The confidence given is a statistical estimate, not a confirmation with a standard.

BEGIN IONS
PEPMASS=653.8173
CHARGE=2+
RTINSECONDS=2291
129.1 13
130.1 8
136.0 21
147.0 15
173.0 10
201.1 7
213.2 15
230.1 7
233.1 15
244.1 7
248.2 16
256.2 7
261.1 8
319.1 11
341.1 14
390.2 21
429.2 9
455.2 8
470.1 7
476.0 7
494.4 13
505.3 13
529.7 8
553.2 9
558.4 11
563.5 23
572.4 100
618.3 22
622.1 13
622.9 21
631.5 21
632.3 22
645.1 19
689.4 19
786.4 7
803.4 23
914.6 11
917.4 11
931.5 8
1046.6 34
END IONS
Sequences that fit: {"YPDQNALDAATK": 0.99}
Intensity explained: 58%; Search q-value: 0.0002; Precursor neutral mass: 1305.620 Da; Stretches of unproven order: A6-L7
Interpreted peaks: y1-H2O+ 129.1 | y1+ 147.0 | y2-H2O+ 230.1 | a2+ 233.1 | b2-NH3+ 244.1 | y2+ 248.2 | b2+ 261.1 | y3+ 319.1 | y4+ 390.2 | y5+ 505.3 | y11++ 572.4 | y6+ or b5+ 618.3 | precursor-H2O++ 645.1 | y7+ 689.4 | y8-NH3+ 786.4 | y8+ 803.4 | b8+ 917.4 | y9+ 931.5 | y10+ 1046.6

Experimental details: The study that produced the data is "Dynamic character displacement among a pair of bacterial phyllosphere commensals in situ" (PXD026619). The study's record names Rhizobium sp. Leaf68 and Sphingomonas sp. Leaf257. The proteins were cleaved with trypsin. Mass spectrometer: Orbitrap Fusion. Fragmentation method: HCD. Expect fragment mass errors of up to 0.5 m/z.